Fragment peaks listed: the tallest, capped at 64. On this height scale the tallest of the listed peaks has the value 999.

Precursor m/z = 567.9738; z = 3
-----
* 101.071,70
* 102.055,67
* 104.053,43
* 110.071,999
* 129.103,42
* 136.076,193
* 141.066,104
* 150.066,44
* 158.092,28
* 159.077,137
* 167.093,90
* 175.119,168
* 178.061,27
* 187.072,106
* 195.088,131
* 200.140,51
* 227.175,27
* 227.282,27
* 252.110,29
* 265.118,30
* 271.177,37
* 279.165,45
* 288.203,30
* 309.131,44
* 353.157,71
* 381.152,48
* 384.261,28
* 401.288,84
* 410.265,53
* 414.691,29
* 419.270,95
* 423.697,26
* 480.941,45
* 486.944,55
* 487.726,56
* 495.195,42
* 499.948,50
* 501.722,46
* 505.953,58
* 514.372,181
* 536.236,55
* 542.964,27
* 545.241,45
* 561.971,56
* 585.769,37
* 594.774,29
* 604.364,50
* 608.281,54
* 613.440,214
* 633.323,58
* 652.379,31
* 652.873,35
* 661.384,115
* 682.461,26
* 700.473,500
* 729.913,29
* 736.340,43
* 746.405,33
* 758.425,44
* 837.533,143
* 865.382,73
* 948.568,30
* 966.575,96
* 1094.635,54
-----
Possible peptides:
#1 GEGHNLQEHSVILIR	very strong
Chemical formula: C73H120N24O23 | Calculated monoisotopic mass: 1700.8958 Da | Share of listed intensity explained: 83% | Residues whose order the peaks leave open: G1-E2
Fragment ions:
Imm-H 110.071
y6+ 700.473
y5+ 613.440
y4+ 514.372
y1+ 175.119
y7+ 837.533
a2+ 159.077
internal-GH 195.088
y11++ 661.384
b2+ 187.072
y8+ 966.575
y7++ 419.270
internal-GH-CO 167.093
y3+ 401.288
b8+ 865.382
a4+ 353.157
Imm-Q 101.071
Imm-E 102.055
y13+++ 505.953
p-H2O+++ 561.971
y12+++ 486.944
b10-H2O++ 536.236
b6+ 608.281
y9+ 1094.635
y7-H2O++ 410.265
y10++ 604.364
b4+ 381.152
b9++ 501.722
b10++ 545.241
internal-GHN 309.131
y13++ 758.425
b7+ 736.340
b5+ 495.195
y2-NH3+ 271.177
b11-H2O++ 585.769
y11-NH3++ 652.873
y11-H2O++ 652.379
y2+ 288.203
y8-H2O+ 948.568
internal-HN 252.110
y12++ 729.913
b11++ 594.774
y3-NH3+ 384.261
y1-NH3+ 158.092
internal-IL 227.175
y6-H2O+ 682.461

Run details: Digestion of the proteins employed trypsin. For these spectra the fragmentation method was HCD.